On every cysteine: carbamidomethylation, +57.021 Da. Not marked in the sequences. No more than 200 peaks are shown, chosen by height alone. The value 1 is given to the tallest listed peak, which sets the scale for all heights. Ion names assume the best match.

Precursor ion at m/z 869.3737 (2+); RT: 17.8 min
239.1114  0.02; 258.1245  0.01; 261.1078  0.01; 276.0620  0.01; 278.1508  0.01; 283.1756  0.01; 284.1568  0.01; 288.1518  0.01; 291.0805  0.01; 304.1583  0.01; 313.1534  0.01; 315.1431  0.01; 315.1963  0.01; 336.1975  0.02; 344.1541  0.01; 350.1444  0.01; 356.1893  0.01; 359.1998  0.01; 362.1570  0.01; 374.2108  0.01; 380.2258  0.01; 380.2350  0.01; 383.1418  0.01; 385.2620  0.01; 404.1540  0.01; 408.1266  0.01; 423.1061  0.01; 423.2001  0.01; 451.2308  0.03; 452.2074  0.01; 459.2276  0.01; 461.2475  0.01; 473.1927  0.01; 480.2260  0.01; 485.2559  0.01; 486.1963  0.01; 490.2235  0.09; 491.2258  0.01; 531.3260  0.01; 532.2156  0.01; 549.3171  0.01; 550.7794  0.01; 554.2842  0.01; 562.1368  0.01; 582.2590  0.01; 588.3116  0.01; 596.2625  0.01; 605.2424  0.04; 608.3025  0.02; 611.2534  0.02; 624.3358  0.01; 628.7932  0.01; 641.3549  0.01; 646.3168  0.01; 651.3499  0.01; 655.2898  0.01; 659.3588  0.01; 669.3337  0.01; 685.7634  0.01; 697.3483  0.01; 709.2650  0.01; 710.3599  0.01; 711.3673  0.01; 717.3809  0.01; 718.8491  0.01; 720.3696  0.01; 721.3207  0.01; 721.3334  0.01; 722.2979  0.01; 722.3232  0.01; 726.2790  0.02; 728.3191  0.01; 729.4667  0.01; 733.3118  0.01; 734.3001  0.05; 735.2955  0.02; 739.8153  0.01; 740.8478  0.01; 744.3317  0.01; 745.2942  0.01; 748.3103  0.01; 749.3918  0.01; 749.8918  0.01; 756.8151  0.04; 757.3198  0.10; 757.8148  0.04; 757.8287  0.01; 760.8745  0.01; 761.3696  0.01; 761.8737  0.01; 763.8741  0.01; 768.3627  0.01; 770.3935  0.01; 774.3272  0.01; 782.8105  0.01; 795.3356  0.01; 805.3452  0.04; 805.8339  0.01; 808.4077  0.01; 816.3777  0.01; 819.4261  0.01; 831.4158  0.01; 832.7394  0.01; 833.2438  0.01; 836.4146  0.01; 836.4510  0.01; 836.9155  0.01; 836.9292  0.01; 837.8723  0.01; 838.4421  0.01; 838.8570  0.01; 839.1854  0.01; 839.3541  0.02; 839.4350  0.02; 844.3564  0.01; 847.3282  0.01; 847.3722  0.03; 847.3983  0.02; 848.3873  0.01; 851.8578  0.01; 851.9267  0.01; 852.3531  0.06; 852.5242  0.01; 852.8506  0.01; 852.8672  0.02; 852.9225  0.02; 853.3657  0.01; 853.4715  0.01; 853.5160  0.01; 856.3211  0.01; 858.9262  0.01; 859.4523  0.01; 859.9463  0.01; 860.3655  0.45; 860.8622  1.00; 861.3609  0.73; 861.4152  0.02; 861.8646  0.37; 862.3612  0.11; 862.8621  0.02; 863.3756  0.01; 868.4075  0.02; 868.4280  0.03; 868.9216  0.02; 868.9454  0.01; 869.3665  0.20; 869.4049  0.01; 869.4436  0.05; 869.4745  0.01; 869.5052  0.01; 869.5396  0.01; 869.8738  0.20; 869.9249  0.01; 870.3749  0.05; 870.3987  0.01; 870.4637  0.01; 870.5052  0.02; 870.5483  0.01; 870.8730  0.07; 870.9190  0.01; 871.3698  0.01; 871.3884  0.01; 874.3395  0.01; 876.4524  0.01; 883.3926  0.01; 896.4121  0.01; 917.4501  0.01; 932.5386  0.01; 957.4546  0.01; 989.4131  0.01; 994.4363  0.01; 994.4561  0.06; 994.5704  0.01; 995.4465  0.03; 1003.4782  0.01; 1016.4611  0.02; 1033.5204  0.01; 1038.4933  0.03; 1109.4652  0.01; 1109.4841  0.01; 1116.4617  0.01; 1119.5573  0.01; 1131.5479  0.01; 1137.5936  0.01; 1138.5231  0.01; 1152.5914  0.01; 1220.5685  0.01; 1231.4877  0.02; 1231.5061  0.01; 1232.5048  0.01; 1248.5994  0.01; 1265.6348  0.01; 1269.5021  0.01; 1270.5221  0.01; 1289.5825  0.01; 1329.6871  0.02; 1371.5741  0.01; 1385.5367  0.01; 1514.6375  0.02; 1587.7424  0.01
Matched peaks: 276.0620: int DC, 304.1583: y2, 336.1975: b3-H2O, 451.2308: b4-H2O, 452.2074: b4-NH3, 473.1927: y4-NH3, 490.2235: y4, 491.2258: y4 isotope, 605.2424: y5, 611.2534: b5-H2O, 726.2790: b6-H2O, 734.3001: y6, 748.3103: y12-NH3++, 756.8151: y12++, 805.3452: y13++, 847.3722: y7, 860.3655: prec-H2O++, 860.8622: prec-NH3++, 861.3609: prec-NH3++ isotope, 861.8646: prec-NH3++ 2nd isotope, 862.3612: prec-NH3++ 3rd isotope, 869.3665: prec++, 874.3395: b7-NH3, 994.4561: y8, 1109.4652: y9, 1116.4617: b9-NH3, 1231.4877: b10-NH3, 1269.5021: y10
Sequence: QPKDCDFLEDGEER (confidence 99%)
Chemical formula: C71H108N20O29S; Precursor mass error: +1.0 ppm; Intensity explained: 58%; Cleavages seen: 10 of 13; From protein: Neutrophilic granule protein (Ngp, O08692); Residues: 83-96; Observed mass: 1736.733 Da; Order taken from the database: K3-D4, G11-E12, E13-R14

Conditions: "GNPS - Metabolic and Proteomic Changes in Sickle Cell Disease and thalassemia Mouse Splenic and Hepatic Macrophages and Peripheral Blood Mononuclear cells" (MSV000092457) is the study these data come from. Organism(s): Mus musculus. Conditions of this sample: material: spleen macrophages; health: beta-thalassemia; genotype: Hbbth3/+ (heterozygous beta1/beta2 globin deletion). The protease used was trypsin. The instrument was timsTOF Pro 2.